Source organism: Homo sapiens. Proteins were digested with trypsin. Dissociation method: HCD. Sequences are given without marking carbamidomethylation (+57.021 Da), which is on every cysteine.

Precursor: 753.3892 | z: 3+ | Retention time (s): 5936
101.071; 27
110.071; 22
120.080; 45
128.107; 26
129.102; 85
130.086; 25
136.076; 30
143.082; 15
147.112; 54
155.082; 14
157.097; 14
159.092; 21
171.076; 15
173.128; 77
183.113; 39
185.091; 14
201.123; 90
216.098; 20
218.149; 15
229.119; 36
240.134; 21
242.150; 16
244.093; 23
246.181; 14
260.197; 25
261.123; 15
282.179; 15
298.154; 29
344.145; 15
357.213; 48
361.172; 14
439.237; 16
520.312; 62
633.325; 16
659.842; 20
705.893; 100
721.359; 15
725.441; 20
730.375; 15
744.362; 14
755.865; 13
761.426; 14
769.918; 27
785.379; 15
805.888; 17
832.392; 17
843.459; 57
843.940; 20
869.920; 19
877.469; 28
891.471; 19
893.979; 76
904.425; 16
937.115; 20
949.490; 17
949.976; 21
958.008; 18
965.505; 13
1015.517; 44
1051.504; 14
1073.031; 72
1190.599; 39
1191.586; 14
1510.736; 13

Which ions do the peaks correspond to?
147.112 -> y1 | 260.197 -> y2 | 520.312 -> y4 | 705.893 -> y12^2 | 769.918 -> y13^2 | 843.459 -> y14^2 | 893.979 -> y15^2 | 958.008 -> y16^2 | 1015.517 -> y17^2 | 1073.031 -> y18^2 | 229.119 -> b2 | 344.145 -> b3 | 805.888 -> b14^2 | 869.920 -> b15^2 | 129.102 -> y1-18 | 130.086 -> y1-17 | 761.426 -> y13-17^2 | 949.490 -> y16-17^2 | 201.123 -> a2 | 216.098 -> int(DQ-28) | 242.150 -> int(LQ) | 244.093 -> int(DQ) | 261.123 -> int(PY) | 101.071 -> Q immonium | 110.071 -> H immonium | 120.080 -> F immonium | 136.076 -> Y immonium

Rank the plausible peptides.
IDDQTFQPHRSTALQPYIK (confident)

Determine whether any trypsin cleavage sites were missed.
1 missed: after R10.